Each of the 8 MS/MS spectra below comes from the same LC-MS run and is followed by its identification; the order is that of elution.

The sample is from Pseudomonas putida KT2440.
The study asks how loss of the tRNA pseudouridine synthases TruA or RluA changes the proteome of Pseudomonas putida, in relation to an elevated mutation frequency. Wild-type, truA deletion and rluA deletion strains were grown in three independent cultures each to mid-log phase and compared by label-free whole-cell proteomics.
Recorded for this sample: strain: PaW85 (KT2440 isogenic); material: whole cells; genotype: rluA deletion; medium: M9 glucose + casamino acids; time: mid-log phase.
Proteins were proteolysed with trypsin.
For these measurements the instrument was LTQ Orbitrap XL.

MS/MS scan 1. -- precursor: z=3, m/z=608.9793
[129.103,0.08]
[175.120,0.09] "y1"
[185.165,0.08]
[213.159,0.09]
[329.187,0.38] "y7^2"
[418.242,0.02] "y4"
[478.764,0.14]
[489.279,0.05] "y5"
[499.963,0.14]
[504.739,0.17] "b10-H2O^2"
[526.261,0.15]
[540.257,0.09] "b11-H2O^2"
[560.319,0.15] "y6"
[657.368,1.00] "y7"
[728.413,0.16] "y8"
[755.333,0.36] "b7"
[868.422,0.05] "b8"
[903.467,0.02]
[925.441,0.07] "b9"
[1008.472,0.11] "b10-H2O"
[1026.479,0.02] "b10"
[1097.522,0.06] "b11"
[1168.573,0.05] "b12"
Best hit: [-17.0265]-QRVESGDLGTAAPAAGSVR
Assignment confidence: high, 99%
Next best: none found

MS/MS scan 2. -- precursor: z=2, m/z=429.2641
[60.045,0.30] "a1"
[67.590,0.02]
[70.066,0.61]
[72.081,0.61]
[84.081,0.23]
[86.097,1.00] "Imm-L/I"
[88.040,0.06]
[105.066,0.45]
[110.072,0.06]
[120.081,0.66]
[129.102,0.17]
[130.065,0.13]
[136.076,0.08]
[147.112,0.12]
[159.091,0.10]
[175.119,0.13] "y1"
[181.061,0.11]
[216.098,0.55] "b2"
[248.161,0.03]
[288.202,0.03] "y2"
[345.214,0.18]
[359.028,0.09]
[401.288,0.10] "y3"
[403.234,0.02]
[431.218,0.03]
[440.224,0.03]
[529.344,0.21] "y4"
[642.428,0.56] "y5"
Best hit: SQLQLLR
Assignment confidence: fairly high, 95%
Next best: none found

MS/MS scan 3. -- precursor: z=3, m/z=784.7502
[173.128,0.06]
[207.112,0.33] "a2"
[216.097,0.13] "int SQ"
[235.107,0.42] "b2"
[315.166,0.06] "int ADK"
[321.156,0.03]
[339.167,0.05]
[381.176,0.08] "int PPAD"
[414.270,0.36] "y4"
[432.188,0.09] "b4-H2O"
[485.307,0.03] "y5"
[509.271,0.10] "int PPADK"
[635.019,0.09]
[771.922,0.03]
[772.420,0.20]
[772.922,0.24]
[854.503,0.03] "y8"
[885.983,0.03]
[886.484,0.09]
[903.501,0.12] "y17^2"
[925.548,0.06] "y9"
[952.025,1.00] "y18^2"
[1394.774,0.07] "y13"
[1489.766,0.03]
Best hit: YASQPPADKPVC[+57.0215]IALQQAPLGK
Assignment confidence: fairly high, 90%
Next best: none found

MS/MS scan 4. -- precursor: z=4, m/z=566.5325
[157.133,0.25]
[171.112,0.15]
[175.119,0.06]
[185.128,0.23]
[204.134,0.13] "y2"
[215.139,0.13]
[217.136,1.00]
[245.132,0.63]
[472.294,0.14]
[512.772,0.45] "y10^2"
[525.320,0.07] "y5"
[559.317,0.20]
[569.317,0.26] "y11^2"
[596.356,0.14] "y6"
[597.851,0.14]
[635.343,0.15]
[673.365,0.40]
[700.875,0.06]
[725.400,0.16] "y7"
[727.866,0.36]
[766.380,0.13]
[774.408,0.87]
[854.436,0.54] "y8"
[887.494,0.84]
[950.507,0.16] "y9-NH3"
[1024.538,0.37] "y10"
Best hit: NNEFDHANLALGIEEAHALGK
Assignment confidence: fairly high, 90%
Next best: none found

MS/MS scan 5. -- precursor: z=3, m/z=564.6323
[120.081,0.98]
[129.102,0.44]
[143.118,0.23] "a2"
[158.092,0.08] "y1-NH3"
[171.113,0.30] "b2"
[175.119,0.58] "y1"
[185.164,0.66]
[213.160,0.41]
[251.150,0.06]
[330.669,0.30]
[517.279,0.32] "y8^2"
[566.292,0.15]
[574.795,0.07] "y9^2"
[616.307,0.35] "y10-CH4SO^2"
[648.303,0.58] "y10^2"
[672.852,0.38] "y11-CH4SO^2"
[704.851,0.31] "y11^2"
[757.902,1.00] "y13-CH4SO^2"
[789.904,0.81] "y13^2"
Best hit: IGLLM[+15.9949]DMTLRDIER
Assignment confidence: high, 98%
Next best: none found

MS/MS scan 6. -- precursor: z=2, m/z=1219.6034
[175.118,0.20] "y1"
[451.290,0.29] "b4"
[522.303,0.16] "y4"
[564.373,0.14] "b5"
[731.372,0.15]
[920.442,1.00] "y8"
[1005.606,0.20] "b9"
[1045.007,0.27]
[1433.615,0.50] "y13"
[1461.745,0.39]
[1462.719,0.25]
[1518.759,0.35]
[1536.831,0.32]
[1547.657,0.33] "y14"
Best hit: [-17.0265]-QILLLAQKNPADDDPGEDALYR
Assignment confidence: fairly high, 90%
Next best: none found

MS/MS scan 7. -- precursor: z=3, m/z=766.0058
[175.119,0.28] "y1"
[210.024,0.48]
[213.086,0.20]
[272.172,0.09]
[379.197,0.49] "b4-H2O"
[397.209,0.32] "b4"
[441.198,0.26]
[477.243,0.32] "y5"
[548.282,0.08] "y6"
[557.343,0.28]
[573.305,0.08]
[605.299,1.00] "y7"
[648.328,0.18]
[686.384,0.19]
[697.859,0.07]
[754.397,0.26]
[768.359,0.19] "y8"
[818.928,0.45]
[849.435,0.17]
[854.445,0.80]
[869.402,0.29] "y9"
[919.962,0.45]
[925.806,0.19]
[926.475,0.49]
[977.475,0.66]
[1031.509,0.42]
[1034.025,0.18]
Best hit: [-17.0265]-QLATYNPDFFSC[+57.0215]TYGAGGSTR
Assignment confidence: fairly high, 90%
Next best: none found

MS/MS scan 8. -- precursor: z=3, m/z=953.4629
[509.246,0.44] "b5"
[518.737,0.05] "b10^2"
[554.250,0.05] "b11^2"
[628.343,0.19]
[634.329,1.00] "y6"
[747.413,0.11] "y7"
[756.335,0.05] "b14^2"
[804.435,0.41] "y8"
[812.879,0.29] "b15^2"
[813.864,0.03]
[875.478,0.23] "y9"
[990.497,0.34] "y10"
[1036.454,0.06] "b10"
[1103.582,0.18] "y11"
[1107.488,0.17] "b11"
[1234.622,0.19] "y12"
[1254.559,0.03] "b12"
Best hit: HASNVPQC[+57.0215]AAAFEQLMLDAGLPSGAFR
Assignment confidence: fairly high, 90%
Next best: none found